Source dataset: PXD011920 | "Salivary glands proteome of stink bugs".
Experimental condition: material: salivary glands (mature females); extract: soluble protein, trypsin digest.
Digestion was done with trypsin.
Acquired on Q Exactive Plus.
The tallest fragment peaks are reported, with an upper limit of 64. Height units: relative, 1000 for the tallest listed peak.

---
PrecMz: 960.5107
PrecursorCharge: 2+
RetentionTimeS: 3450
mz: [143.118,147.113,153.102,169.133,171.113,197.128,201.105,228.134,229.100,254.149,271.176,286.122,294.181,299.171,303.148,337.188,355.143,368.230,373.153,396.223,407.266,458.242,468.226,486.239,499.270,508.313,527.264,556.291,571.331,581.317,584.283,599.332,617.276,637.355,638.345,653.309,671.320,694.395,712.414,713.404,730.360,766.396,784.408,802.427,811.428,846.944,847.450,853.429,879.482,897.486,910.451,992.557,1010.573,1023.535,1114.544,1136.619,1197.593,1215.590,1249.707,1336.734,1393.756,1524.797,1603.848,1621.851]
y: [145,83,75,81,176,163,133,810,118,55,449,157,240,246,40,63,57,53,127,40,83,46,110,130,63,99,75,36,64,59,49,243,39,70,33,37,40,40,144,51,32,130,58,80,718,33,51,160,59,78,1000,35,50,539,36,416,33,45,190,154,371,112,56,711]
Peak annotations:
ion	m/z
y_8	910.451
b_3	228.134
y_15^2+	811.428
y_15	1621.851
y_9	1023.535
a_4	271.176
y_10	1136.619
y_13	1393.756
b_4	299.171
y_2	294.181
y_11	1249.707
b_2	171.113
y_7	853.429
int. PMG	286.122
y_12	1336.734
a_2	143.118
int. PM-CO	201.105
y_6	766.396
int. PMGSL	486.239
int. PMGS	373.153
int. PM	229.100
y_14	1524.797
y_4	508.313
y_3	407.266
y_1	147.113
y_15-H2O^2+	802.427
b_10	897.486
b_6	527.264
b_2-H2O	153.102
y_5	637.355
a_6	499.270
b_10-H2O	879.482
b_9	784.408
y_15-H2O	1603.848
a_5	368.230
y_16^2+ isotope	847.450
b_11	1010.573
b_7	584.283
b_5	396.223
b_8	671.320
b_8-H2O	653.309
a_7	556.291
b_11-H2O	992.557
y_16^2+	846.944
Best candidate: GLGAPMGSLLIGSEETIFK (firm, 99%)
Error: -0.3 ppm; Intensity explained: 86%; Observed mass: 1919.007 Da; Stretches of unproven order: G1-L2